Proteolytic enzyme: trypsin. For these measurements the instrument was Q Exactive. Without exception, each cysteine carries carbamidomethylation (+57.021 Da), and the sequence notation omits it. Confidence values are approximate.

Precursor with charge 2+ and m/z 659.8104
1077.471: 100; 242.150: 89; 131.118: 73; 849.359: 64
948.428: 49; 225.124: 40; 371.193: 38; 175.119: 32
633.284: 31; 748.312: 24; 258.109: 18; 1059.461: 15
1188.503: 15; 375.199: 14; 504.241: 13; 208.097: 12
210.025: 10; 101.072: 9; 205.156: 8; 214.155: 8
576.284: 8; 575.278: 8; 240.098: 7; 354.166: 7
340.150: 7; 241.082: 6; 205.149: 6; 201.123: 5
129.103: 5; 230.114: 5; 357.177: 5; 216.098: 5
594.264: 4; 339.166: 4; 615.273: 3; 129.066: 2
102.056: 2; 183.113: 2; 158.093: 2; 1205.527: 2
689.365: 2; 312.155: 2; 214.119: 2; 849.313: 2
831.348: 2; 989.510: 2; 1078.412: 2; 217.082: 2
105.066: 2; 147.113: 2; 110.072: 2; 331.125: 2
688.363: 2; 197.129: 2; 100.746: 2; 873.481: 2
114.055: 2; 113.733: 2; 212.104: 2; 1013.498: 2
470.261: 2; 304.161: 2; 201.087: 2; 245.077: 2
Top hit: IQEVTDEEAER (confidence 0.99)
Elemental formula: C53H87N15O24
Monoisotopic mass: 1317.6048 Da
Bonds covered: 10 of 10
Measured neutral mass: 1317.606 Da
Annotated peaks:
- 1077.471: y9
- 242.150: b2
- 849.359: y7
- 948.428: y8
- 225.124: b2-NH3
- 371.193: b3
- 175.119: y1
- 633.284: y5
- 748.312: y6
- 258.109: int(QE)
- 1059.461: y9-H2O
- 1188.503: y10-NH3
- 375.199: y3
- 504.241: y4
- 101.072: Imm-Q
- 214.155: a2
- 240.098: int(QE-H2O)
- 354.166: b3-NH3
- 201.123: int(VT)
- 230.114: int(QE-CO)
- 357.177: int(QEV)
- 594.264: y10-H2O++
- 339.166: int(QEV-H2O)
- 615.273: y5-H2O
- 102.056: Imm-E
- 183.113: int(VT-H2O)
- 158.093: y1-NH3
- 1205.527: y10
- 831.348: y7-H2O
- 217.082: int(TD)
- 470.261: b4
- 304.161: y2
- 201.087: int(EA)
- 245.077: int(DE)